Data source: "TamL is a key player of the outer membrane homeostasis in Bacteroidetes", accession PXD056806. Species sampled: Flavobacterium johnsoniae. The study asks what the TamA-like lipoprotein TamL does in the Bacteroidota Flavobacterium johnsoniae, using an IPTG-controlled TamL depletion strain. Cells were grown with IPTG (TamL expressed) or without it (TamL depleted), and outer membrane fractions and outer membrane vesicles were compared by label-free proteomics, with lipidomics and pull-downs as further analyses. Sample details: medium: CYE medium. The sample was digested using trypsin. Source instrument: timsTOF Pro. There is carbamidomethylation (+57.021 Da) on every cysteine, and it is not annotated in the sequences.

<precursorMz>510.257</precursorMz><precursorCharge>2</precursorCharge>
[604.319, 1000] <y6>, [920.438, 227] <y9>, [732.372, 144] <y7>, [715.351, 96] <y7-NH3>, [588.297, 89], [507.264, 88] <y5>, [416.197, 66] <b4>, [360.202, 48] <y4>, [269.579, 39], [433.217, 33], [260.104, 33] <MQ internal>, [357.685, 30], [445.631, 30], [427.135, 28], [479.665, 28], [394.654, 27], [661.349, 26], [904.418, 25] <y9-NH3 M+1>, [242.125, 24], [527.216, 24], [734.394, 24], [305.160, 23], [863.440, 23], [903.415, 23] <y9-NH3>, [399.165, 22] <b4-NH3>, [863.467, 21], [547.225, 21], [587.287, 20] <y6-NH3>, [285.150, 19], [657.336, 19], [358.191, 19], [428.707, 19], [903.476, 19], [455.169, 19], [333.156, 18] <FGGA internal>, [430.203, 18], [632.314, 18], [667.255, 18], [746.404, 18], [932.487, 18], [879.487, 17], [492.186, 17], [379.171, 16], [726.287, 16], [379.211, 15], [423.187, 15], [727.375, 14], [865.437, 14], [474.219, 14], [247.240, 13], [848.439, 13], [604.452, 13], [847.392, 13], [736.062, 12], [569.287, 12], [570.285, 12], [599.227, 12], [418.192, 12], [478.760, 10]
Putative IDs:
1. VGMQPFGGAR, confident
Calculated mass: 1018.5018 Da
Explained intensity: 66%
Bond coverage: 5 of 9
Termini: one end was not made by the enzyme
Residues whose order the peaks leave open: G2-M3, G7-R10